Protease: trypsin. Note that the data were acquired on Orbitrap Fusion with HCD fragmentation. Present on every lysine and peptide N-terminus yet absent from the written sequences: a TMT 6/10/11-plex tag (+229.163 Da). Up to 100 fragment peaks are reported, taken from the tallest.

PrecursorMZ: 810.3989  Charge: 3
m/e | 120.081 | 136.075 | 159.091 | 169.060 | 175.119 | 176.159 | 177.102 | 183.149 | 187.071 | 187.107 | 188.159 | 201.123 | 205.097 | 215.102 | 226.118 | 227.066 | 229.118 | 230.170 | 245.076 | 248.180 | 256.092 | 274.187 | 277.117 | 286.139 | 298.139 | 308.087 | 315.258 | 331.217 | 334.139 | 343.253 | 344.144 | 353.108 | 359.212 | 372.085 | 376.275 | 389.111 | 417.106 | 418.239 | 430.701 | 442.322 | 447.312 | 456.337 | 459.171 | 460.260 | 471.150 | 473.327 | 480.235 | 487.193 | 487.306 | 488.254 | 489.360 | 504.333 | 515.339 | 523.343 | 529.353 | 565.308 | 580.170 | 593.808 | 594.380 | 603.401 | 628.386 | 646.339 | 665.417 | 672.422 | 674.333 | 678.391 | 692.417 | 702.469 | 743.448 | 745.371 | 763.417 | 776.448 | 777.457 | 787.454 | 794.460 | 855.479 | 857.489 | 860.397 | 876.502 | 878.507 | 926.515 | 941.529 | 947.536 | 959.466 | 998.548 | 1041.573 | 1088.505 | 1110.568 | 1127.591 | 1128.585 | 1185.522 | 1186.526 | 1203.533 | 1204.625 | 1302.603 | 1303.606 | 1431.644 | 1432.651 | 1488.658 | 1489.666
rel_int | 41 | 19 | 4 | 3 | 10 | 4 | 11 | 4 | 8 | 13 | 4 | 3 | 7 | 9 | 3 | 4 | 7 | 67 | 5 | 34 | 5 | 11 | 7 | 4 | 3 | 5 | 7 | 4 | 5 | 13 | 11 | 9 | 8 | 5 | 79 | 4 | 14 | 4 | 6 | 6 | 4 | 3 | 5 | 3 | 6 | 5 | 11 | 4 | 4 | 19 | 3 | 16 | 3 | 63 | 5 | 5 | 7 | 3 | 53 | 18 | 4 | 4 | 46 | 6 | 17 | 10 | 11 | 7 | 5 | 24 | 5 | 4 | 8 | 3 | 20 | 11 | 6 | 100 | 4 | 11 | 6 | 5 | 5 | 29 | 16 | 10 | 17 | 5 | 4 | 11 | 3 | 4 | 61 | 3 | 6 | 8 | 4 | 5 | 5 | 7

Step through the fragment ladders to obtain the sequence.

Precursor: m/z 810.3989; charge: 3+; neutral mass: 2428.175 Da.

With water plus a proton (19.018) as the starting point, the y ladder from the C-terminus reads:
y1 376.275: +357.257 = K(+229.16)
y2 523.343: +147.068 = F
y3 594.380: +71.037 = A
y4 665.417: +71.037 = A
y5 794.460: +129.043 = E
y6 941.529: +147.069 = F
y7 998.548: +57.019 = G
y8 1127.591: +129.043 = E
Taking the last y ion from MH+ leaves 1301.59 = unidentified residues

The b ladder begins at 1.007 (a proton) and is read from the N-terminus:
b1 359.212: +358.205 = E with the terminal +229.16
b2 488.254: +129.042 = E
b3 674.333: +186.079 = W
b4 745.371: +71.038 = A
b5 860.397: +115.026 = D
b6 959.466: +99.069 = V
b7 1088.505: +129.039 = E
b8 1203.533: +115.028 = D
b9 1302.603: +99.070 = V
b10 1431.644: +129.041 = E
b11 1488.658: +57.014 = G

EEWADVEDVEGFEAAFK is the matched peptide, and its calculated mass is 2428.184 Da.

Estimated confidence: 0.99
Peak labels: 120.081 = Imm-F, 159.091 = Imm-W, 177.102 = GF-CO internal, 187.071 = AD internal, 187.107 = DV-CO internal, 201.123 = VE-CO internal, 205.097 = GF internal, 215.102 = DV internal, 227.066 = ED-H2O internal, 229.118 = VE internal, 230.170 = intact tag, 245.076 = ED internal, 277.117 = FE internal, 286.139 = ADV internal, 331.217 = a1, 334.139 = EGF internal, 344.144 = DVE internal, 359.212 = b1, 376.275 = y1, 459.171 = DVED internal, 460.260 = a2, 488.254 = b2, 523.343 = y2, 594.380 = y3, 646.339 = a3, 665.417 = y4, 674.333 = b3, 745.371 = b4, 776.448 = y5-H2O, 794.460 = y5, 860.397 = b5, 941.529 = y6, 959.466 = b6, 998.548 = y7, 1088.505 = b7, 1110.568 = y8-NH3, 1127.591 = y8, 1185.522 = b8-H2O, 1186.526 = b8-H2O isotope, 1203.533 = b8, 1302.603 = b9, 1303.606 = b9 isotope, 1431.644 = b10, 1432.651 = b10 isotope, 1488.658 = b11, 1489.666 = b11 isotope